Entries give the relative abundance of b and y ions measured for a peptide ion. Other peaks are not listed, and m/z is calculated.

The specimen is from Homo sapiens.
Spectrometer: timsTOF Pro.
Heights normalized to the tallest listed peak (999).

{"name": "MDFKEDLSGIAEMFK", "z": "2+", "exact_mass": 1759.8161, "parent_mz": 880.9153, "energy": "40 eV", "x": [247.075,294.181,394.143,425.222,522.238,554.264,625.301,651.281,738.385,766.308,795.407,879.392,882.439,995.523,1023.445,1110.550,1136.529,1207.566,1239.593,1336.609,1367.688], "height": [550,306,265,581,795,245,999,571,112,540,438,540,652,285,418,398,122,122,612,224,102], "annotation": ["b2","y2","b3","y3","b4","y4","y5","b5","y6","b6","y7","b7","y8","y9","b9","y10","b10","b11","y11","b12","y12"]}

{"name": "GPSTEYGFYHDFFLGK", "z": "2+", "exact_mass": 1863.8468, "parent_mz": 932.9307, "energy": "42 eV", "x": [343.161,464.287,472.204,611.355,635.267,692.289,726.382,839.357,863.441,1002.420,1026.504,1254.506,1522.700], "height": [223,627,468,999,106,234,128,106,255,244,372,117,287], "annotation": ["b4","y4","b5","y5","b6","b7","y6","b8","y7","b9","y8","b11","y12"]}

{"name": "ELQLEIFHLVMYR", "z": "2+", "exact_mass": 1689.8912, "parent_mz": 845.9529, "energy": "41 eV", "x": [371.193,469.223,568.291,613.319,681.375,726.403,818.434,965.503,1207.629], "height": [660,451,709,467,999,822,677,596,161], "annotation": ["b3","y3","y4","b5","y5","b6","y6","y7","y9"]}

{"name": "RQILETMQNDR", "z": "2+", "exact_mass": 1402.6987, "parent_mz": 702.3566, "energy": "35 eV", "x": [285.167,398.251,511.335,532.247,640.378,741.425,764.336,872.466,1006.462,1119.546,1247.605], "height": [143,500,102,347,673,112,265,449,102,336,999], "annotation": ["b2","b3","b4","y4","b5","b6","y6","b7","y8","y9","y10"]}

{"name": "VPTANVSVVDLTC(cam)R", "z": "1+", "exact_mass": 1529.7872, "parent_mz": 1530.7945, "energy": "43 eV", "x": [335.150,549.281,669.357,768.425,867.493,982.520], "height": [370,925,370,777,370,999], "annotation": ["y2","y4","b7","b8","b9","b10"]}

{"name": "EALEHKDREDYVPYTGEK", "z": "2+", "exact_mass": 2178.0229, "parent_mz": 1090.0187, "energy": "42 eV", "x": [314.171,333.177,434.225,580.273,694.341,793.409,823.394], "height": [999,830,380,703,619,310,506], "annotation": ["b3","y3","y4","b5","y6","y7","b7"]}

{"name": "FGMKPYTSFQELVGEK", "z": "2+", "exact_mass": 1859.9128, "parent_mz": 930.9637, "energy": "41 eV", "x": [333.177,336.138,432.245,464.233,545.329,561.285,674.372,724.349,802.430,825.396,912.428,949.499,1036.531,1137.579,1187.555,1300.642,1316.598,1397.695,1528.750], "height": [754,675,152,999,66,152,351,377,185,589,437,384,245,351,66,185,66,212,165], "annotation": ["y3","b3","y4","b4","y5","b5","y6","b6","y7","b7","b8","y8","y9","y10","b10","y11","b11","y12","b13"]}

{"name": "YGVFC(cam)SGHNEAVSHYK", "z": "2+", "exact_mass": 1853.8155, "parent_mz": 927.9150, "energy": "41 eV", "x": [310.176,320.160,447.235,467.229,534.267,633.336,947.458,1084.517,1222.495], "height": [176,808,999,676,470,838,191,309,646], "annotation": ["y2","b3","y3","b4","y4","y5","y8","y9","b11"]}

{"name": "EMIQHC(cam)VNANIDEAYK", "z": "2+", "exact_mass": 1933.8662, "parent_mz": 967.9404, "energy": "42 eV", "x": [261.090,310.176,374.174,381.213,502.233,510.256,625.283,639.292,738.367,799.323,852.410,898.391,1037.490,1083.471,1197.514,1296.589,1310.598,1425.625,1433.648,1625.705], "height": [447,540,564,928,999,329,740,999,118,270,576,447,294,129,118,129,129,400,118,364], "annotation": ["b2","y2","b3","y3","b4","y4","y5","b5","y6","b6","y7","b7","y9","b9","b10","y11","b11","b12","y12","b14"]}